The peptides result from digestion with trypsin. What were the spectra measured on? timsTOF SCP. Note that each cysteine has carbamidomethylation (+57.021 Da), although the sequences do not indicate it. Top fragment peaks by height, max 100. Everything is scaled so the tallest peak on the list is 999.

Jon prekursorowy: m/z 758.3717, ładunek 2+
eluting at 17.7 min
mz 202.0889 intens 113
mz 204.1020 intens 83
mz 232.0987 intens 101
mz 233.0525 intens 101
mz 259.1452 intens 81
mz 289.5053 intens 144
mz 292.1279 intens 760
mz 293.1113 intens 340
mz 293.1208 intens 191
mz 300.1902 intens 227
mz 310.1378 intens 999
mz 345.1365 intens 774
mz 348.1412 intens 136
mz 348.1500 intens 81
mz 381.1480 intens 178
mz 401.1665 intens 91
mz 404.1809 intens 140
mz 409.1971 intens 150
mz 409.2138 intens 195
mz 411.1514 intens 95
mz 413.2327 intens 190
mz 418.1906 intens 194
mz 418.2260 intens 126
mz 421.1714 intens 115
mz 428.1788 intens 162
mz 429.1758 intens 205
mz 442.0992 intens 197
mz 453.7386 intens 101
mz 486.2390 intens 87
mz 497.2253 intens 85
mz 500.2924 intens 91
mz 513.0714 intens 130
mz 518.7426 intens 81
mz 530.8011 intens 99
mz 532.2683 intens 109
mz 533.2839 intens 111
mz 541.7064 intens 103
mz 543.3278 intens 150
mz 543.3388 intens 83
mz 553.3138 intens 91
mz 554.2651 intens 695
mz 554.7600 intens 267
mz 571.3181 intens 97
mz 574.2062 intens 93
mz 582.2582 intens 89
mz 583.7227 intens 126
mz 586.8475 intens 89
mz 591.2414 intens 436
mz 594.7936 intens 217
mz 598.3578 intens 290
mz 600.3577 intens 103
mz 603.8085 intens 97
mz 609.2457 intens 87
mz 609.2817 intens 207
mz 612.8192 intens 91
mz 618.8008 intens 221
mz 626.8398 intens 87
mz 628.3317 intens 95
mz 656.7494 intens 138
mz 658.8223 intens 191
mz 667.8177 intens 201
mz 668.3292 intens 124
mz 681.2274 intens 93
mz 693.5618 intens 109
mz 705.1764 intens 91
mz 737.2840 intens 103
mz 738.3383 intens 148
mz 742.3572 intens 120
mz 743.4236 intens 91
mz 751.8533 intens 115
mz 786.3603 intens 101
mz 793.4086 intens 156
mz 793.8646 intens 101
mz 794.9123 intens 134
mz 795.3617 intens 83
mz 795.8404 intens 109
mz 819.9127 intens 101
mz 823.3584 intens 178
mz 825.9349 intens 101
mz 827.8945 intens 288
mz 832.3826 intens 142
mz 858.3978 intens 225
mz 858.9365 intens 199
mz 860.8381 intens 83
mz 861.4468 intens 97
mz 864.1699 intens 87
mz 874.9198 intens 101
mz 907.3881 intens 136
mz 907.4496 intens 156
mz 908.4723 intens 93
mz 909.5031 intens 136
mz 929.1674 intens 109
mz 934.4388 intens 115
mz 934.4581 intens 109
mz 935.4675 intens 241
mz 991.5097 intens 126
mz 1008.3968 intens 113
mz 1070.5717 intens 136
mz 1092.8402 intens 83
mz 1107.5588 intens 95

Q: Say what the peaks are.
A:
mz,ion
310.1378,y2
409.2138,y3
609.2817,y5
1070.5717,y9
345.1365,b3
609.2457,b5
907.4496,b8
518.7426,b9^2
554.2651,b10^2
603.8085,b11^2
667.8177,b12^2
292.1279,y2-H2O
293.1113,y2-NH3
428.1788,b4-H2O
591.2414,b5-H2O
594.7936,b11-H2O^2
658.8223,b12-H2O^2

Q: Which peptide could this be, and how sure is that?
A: TNETYGKLEAVQY
Confidence: 98%

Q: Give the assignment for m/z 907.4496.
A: Peak at m/z 907.4496, assigned b8: the first 8 residues (TNETYGKL), charge 1+.

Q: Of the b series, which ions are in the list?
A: b3, b5, b8, b9, b10, b11 and b12.

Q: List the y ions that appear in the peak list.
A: y2, y3, y5 and y9.